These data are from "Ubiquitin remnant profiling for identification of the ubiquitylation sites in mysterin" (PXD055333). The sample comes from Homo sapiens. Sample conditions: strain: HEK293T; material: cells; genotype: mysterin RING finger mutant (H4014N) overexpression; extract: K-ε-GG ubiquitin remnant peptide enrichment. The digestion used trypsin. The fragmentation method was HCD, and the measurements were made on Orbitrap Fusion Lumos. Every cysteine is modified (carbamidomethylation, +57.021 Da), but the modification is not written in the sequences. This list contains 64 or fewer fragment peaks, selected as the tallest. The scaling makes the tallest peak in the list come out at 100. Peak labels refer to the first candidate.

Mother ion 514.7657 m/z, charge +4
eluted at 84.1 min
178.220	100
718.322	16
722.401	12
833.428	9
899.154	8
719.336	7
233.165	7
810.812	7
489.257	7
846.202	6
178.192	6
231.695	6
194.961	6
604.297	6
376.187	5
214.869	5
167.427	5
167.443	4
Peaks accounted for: {"b6": 718.32, "y4": 722.40, "y5-NH3": 833.43, "b4": 489.26}
Plausible peptides: {"GRFQDNLDFIQWFK[+114.0429]K": 0.60, "something else": 0.40}